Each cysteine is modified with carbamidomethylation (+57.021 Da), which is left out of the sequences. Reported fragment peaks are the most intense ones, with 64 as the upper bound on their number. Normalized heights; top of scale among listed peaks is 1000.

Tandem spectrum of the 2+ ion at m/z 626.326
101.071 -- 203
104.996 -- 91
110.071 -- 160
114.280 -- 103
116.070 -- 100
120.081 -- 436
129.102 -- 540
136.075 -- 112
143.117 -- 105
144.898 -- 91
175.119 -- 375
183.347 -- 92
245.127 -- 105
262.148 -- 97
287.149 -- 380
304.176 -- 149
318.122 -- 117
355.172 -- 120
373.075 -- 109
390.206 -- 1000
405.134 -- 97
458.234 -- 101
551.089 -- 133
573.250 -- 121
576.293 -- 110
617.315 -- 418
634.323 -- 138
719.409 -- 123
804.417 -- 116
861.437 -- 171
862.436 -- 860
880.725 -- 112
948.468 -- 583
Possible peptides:
  FRSGSVIDQSR (confidence 99%)
Molecular formula: C52H86N18O18
Intensity explained: 65%
Bonds covered: 7 of 10
Protein: Uromodulin (UMOD, P07911)
Location: 587-597
What each peak is: immonium Q at 101.071; immonium F at 120.081; y_1 at 175.119; y_2 at 262.148; b_2-17 at 287.149; b_2 at 304.176; y_3 at 390.206; p-18^2 at 617.315; b_6 at 634.323; y_7 at 804.417; y_8 at 861.437; b_8 at 862.436; y_9 at 948.468

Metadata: The analysed material came from Homo sapiens. Experimental condition: material: urine; method: MStern blot, Q Exactive, 75 min gradient, DDA. Proteins were proteolysed with trypsin. The spectra were recorded with HCD fragmentation.